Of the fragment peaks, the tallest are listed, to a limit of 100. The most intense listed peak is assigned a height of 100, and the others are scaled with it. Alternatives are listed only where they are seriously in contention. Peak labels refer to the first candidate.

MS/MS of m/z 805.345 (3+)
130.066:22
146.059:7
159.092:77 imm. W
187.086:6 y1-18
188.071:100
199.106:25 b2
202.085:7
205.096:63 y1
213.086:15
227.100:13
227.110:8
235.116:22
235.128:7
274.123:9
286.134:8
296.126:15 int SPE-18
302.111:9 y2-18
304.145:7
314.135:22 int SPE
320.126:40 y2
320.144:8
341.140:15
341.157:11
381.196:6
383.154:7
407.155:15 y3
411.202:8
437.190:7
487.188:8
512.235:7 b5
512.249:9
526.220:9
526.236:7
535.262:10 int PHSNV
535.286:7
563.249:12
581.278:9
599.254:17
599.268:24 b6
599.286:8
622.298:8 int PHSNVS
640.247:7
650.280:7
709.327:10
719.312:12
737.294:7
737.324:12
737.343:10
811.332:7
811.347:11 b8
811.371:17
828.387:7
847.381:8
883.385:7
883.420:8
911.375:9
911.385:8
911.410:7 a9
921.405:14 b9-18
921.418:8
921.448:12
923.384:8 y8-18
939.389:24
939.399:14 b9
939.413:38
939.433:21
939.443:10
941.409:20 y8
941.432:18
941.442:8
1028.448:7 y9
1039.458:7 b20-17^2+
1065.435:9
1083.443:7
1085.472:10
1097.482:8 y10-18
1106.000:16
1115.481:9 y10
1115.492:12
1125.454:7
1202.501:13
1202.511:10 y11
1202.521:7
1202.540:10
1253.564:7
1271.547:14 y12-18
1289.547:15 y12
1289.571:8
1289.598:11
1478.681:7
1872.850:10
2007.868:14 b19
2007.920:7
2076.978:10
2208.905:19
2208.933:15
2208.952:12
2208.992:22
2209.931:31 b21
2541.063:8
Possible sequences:
* TPSPESPDQWSSSSPHSNVSDW, probability 99%
PTMs: none | Chemical formula: C103H144N28O40 | Theoretical neutral mass: 2413.0095 Da | Share of listed intensity explained: 37% | Backbone bonds with an ion: 13 of 21 | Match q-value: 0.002 | Protein match: Neurogenic locus notch homolog protein 1 (NOTCH1, P46531) | Residues: 2511-2532 | Taxon: Homo sapiens | Order not shown by the fragments: T1-P2, S3-E5, P7-D8, P15-V19

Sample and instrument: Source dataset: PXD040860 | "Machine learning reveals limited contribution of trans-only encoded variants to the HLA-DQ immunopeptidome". The biological source of the sample is Homo sapiens. Sample details: run type: fraction series; strain: IHW09090; material: HLA-homozygous B lymphoblastoid cells; medium: RPMI with 15% fetal bovine serum and sodium pyruvate; extract: HLA-DQ-bound peptides (SPVL3 antibody affinity eluate); fraction: RP-HPLC fraction 21. Which protease was used? None; the peptides were measured undigested. MS used: TripleTOF 5600.